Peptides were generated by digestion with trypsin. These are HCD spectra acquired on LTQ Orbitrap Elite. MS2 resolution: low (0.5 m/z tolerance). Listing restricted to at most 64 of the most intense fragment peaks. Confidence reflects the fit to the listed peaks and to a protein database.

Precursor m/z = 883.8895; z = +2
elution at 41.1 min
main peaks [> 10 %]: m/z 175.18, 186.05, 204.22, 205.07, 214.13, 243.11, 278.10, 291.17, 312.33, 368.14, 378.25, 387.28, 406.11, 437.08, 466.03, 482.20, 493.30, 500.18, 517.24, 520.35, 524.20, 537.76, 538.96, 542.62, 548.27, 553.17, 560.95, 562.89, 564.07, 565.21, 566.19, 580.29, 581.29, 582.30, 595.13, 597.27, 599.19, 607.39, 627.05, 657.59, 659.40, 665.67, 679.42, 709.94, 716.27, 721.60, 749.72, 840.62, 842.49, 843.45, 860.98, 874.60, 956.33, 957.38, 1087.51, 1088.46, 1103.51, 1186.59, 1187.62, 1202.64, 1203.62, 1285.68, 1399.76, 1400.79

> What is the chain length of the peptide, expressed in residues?
Its length is 16 residues.

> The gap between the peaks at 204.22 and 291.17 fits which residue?
Here the gap is 86.95, a match for serine (S) with its residue mass of 87.03.

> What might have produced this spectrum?
M[+15.9949]GYNVVMNYVSDSSGK [99%]

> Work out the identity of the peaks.
204.22	y2
205.07	b2
291.17	y3
368.14	b3
378.25	y4
482.20	b4
493.30	y5
580.29	y6
679.42	y7
842.49	y8
843.45	y8 13C
956.33	y9
957.38	y9 13C
1087.51	y10
1186.59	y11
1285.68	y12
1399.76	y13
1400.79	y13 13C